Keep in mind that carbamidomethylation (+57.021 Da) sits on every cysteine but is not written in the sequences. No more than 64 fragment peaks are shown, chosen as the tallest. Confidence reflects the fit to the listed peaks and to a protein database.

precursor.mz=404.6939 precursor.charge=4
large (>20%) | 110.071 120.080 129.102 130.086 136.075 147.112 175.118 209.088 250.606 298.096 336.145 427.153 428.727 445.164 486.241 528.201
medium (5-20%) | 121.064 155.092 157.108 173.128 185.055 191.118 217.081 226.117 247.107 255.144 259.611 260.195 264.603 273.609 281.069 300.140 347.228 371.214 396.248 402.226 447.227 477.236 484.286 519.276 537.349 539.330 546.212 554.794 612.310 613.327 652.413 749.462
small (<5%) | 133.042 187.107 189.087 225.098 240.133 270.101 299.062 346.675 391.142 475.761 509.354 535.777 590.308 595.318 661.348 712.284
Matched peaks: 147.112 -> y_1 | 260.195 -> y_2 | 347.228 -> y_3 | 484.286 -> y_4 | 613.327 -> y_5 | 371.214 -> y_6++ | 428.727 -> y_7++ | 486.241 -> y_8++ | 535.777 -> y_9++ | 298.096 -> b_2 | 445.164 -> b_3 | 546.212 -> b_4 | 273.609 -> b_4++ | 129.102 -> y_1-H2O | 130.086 -> y_1-NH3 | 595.318 -> y_5-H2O | 477.236 -> y_8-H2O++ | 427.153 -> b_3-H2O | 528.201 -> b_4-H2O | 264.603 -> b_4-H2O++ | 270.101 -> a_2 | 225.098 -> internal HS | 110.071 -> imm. H | 120.080 -> imm. F | 133.042 -> imm. C(cam)
Top hit: HCFTVDDKEHSIK
Probability: 0.99
Mods: only the fixed ones
Elemental formula: C69H106N20O23S
Mass error: +0.3 ppm
Backbone bonds with an ion: 11 of 12
Species: Homo sapiens
Observed mass: 1614.746 Da

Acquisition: This one is from Homo sapiens. Sample details: material: urine; clinical group: healthy; extract: protein fraction (ultrafiltration retentate, digested); fraction: fraction 7-9; method: LC-MS/MS, Q Exactive. Peptide fragmentation: HCD.